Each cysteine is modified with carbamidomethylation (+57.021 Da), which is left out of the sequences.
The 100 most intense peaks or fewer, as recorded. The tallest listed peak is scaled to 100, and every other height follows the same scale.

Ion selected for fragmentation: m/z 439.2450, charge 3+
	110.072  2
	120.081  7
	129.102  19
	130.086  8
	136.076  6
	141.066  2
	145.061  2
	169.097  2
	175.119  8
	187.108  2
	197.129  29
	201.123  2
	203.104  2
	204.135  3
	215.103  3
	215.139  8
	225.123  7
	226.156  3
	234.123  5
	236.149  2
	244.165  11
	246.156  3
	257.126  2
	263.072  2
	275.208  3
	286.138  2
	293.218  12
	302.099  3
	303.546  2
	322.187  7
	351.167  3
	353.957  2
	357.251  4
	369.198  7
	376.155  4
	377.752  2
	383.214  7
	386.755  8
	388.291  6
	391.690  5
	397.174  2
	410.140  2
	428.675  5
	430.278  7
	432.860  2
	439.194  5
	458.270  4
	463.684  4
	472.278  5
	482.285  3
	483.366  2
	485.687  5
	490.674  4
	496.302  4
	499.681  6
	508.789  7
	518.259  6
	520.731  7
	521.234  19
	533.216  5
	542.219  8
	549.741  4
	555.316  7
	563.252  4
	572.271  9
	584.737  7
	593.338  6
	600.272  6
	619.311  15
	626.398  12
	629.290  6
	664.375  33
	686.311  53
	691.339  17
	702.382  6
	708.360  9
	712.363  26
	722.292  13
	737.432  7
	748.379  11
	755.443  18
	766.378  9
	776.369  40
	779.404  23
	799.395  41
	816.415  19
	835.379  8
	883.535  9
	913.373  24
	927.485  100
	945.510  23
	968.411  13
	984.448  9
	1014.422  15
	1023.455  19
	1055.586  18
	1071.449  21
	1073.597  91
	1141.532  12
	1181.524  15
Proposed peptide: ELGDEIRDLKK
Probability correct: 95%
Could also be: none found
Mods: none | Chemical formula: C56H98N16O20 | Explained intensity: 17% | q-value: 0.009 | Protein: Uncharacterized protein (CHLRE_12g519300v5, A8J635) | Location: 111-121 | Measured neutral mass: 1314.713 Da | Residues the ladder does not order: E1-L2, D4-E5, I6-D8
What each peak is:
y9	1073.60
y1-H2O	129.10
y9-H2O	1055.59
y7-H2O	883.54
a2	215.14
y6^2+	386.76
y1-NH3	130.09
b2-H2O	225.12
y8^2+	508.79
y3	388.29
y2	275.21
b4-H2O	397.17
y6-H2O^2+	377.75

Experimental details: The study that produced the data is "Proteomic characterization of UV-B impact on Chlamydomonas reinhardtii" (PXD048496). organism=Chlamydomonas reinhardtii. Enzyme used for proteolysis: trypsin. Instrument = Q Exactive HF.